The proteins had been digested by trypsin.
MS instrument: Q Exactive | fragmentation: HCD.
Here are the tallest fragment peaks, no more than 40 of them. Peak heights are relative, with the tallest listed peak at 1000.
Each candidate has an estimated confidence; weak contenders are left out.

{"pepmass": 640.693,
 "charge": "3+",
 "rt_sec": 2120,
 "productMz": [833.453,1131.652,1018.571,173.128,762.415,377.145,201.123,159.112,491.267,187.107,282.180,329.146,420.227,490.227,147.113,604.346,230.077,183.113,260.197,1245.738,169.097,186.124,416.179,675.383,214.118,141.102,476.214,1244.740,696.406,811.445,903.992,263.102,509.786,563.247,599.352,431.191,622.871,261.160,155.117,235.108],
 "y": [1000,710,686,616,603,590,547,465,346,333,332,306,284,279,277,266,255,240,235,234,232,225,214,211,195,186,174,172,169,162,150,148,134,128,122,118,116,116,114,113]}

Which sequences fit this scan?
1. ISVNDFIIK[+57.0215]ASALAC[+57.0215]LK (prob. 90%)

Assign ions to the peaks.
{"y8": 833.45, "y10": 1131.65, "y9": 1018.57, "a2": 173.13, "y7": 762.42, "internal NDF": 377.15, "b2": 201.12, "internal SV-CO": 159.11, "y4": 491.27, "internal SV": 187.11, "b3-H2O": 282.18, "internal VND": 329.15, "y3": 420.23, "internal NDFI": 490.23, "y1": 147.11, "y5": 604.35, "internal ND": 230.08, "b2-H2O": 183.11, "y2": 260.20, "y11 M+1": 1245.74, "internal SV-H2O": 169.10, "internal VN-CO": 186.12, "internal SVND": 416.18, "y6": 675.38, "internal VN": 214.12, "internal VNDF": 476.21, "y11": 1244.74, "y12++": 696.41, "y16++": 903.99, "internal DF": 263.10, "y9++": 509.79, "y11++": 622.87, "internal FI": 261.16, "internal DF-CO": 235.11}

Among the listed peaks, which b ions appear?
b2.

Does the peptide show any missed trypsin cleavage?
Count: 0.